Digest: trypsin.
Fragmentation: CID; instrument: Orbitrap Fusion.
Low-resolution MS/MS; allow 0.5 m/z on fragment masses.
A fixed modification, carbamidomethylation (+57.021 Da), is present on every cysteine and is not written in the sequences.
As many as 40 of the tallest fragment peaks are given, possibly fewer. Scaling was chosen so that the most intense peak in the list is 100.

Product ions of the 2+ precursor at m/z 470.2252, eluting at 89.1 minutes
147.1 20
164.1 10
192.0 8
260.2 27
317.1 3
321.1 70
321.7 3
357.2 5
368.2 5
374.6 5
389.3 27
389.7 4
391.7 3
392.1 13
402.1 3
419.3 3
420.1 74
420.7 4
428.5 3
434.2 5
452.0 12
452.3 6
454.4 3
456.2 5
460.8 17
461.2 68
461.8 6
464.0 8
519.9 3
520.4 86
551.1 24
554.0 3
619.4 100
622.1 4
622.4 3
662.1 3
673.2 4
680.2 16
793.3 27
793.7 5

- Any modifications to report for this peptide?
  Yes. Present: formylation on the N-terminus.

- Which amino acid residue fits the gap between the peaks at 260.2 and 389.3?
  The two peaks differ by 129.1; this matches glutamate (E), residue mass 129.0.

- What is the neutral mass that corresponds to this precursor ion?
  Using (m/z − 1.00728) × 2, the mass is 938.436 Da.

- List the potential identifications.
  {"[Formyl]-YEVMEIK": 0.90}

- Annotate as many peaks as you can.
  y1 147.1, a1 164.1, b1 192.0, y2 260.2, b2 321.1, y3 389.3, a3 392.1, b3-18 402.1, b3 420.1, precursor-18(2+) 461.2, y4 520.4, b4 551.1, y5 619.4, b5 680.2, b6 793.3

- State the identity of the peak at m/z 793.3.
  It is b6 at m/z 793.3: the first 6 residues (YEVMEI), charge 1+.

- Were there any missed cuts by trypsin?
  Zero.